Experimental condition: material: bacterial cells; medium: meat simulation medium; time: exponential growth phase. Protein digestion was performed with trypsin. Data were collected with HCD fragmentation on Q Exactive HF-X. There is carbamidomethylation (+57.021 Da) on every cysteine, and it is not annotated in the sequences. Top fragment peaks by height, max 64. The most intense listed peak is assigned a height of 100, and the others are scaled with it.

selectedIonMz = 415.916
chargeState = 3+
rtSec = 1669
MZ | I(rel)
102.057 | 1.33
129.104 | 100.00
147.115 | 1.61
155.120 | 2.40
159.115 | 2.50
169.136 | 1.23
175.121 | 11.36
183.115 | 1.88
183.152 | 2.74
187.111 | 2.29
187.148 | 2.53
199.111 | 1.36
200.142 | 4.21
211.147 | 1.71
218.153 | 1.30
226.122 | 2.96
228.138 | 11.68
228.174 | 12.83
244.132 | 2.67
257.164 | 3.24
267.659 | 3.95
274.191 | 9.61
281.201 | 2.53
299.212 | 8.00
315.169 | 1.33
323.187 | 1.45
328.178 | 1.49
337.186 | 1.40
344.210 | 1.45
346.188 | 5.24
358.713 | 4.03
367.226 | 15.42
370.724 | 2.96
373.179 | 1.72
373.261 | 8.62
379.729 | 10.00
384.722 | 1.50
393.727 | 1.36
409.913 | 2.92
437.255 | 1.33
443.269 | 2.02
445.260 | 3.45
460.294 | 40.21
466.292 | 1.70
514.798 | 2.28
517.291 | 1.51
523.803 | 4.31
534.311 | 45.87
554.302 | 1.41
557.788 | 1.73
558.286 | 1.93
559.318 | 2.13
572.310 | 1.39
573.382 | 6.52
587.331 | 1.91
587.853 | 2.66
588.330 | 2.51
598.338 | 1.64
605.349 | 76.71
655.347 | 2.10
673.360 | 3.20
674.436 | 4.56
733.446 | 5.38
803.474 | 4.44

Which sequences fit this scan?
AKDKETLSVVR
Confidence: 99%

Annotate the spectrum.
mz,ion
102.057,immonium E
175.121,y1
183.115,b2-NH3
200.142,b2
257.164,y2-NH3
274.191,y2
315.169,b3
328.178,b6-H2O^2+
337.186,b6^2+
373.179,DKE internal
373.261,y3
384.722,b7-H2O^2+
393.727,b7^2+
409.913,precursor-H2O^3+
443.269,b4
460.294,y4
466.292,y8^2+
514.798,y9-H2O^2+
523.803,y9^2+
554.302,b5-H2O
572.310,b5
573.382,y5
587.853,y10^2+
655.347,b6-H2O
673.360,b6
803.474,y7
Probable co-eluting peptide: VKAPYVR [z=2] - b2 228.174, b3 299.212, y3 437.255, y4 534.311, y5 605.349, y6 733.446